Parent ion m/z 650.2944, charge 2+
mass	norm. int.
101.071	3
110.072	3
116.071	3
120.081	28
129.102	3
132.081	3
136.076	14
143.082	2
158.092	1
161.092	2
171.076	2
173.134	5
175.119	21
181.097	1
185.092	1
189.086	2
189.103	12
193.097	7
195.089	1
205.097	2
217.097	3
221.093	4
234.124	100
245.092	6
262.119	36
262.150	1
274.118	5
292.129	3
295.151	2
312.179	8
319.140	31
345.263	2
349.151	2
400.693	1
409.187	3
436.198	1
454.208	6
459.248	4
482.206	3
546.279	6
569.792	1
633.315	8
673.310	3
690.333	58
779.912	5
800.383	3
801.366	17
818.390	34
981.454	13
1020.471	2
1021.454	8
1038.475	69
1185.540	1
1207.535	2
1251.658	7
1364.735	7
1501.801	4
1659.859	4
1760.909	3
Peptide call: [Carbamidomethyl]-GFGYQGSSFHR (0.80)
Peak identities: {"Imm-Q": 101.07, "Imm-H": 110.07, "Imm-F": 120.08, "Imm-Y": 136.08, "y1-NH3": 158.09, "y1": 175.12, "int(GY-CO)": 193.10, "int(FG)": 205.10, "int(GY)": 221.09, "a2": 234.12, "b2": 262.12, "int(YQ)": 292.13, "y2-NH3": 295.15, "y2": 312.18, "b3": 319.14, "int(GYQ)": 349.15, "y7-H2O^2": 400.69, "a4": 454.21, "y3": 459.25, "b4": 482.21, "y4": 546.28, "y5": 633.32, "y6-NH3": 673.31, "y6": 690.33, "y7-H2O": 800.38, "y7-NH3": 801.37, "y7": 818.39, "y8": 981.45, "y9-H2O": 1020.47, "y9-NH3": 1021.45, "y9": 1038.48, "y10": 1185.54}

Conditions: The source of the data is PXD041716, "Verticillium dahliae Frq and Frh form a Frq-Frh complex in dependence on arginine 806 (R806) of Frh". Origin (species): Verticillium dahliae JR2. Sample details: strain: JR2; material: mycelium; medium: simulated xylem medium; time: 2 days; extract: GFP pull-down eluate. Proteins were cut into peptides with trypsin. The mass spectrometer used for acquisition was Q Exactive HF. These are deconvoluted peaks, so an ion of higher charge, the precursor included, can appear at its 1+ m/z.